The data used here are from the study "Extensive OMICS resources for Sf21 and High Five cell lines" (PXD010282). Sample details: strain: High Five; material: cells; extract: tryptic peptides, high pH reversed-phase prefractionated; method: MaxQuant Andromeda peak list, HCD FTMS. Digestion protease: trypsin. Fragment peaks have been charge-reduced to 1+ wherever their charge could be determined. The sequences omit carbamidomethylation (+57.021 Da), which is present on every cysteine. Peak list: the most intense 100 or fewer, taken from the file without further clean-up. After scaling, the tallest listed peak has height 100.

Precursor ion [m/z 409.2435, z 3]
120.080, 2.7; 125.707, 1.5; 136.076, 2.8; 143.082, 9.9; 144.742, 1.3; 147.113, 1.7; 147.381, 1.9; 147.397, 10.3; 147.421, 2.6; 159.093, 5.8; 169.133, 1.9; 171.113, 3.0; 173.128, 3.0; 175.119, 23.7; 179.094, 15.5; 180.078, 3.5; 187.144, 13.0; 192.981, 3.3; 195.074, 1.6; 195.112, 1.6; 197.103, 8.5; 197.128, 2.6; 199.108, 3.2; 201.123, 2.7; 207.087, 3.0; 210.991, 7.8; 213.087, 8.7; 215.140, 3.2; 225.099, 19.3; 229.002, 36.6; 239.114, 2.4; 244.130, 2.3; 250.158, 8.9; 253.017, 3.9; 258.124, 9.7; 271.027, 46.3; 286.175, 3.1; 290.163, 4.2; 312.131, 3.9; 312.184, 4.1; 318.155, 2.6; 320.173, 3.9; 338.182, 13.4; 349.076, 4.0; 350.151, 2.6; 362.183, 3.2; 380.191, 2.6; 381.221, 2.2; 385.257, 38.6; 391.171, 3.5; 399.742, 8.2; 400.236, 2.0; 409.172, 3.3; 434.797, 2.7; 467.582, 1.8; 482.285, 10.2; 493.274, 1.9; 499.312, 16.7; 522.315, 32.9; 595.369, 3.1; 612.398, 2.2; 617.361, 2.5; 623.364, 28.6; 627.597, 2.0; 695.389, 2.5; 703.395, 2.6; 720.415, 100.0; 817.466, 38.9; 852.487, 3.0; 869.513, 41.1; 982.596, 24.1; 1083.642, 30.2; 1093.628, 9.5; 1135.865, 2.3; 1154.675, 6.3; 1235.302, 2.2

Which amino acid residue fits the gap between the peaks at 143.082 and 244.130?
They sit 101.048 apart, and that matches threonine (T) (residue mass 101.048).

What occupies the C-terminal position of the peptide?
R, that is, arginine.

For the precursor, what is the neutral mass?
(m/z − 1.00728) × 3 = 1224.709 Da.

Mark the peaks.
175.119 [y1 +R], 499.312 [y4 +PAR], 250.158 [y4^2+], 612.398 [y5 +L], 399.742 [y6^2+ +W], 869.513 [y7 +A], 982.596 [y8 +L], 1083.642 [y9 +T], 1154.675 [y10 +A], 143.082 [b2 +AA], 244.130 [b3 +T], 482.285 [y4-17], 595.369 [y5-17], 852.487 [y7-17], 286.175 [int(ATL)], 159.093 [immonium W]

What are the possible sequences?
AATLAWLPARR
Match confidence: secure
Other possibilities: none in contention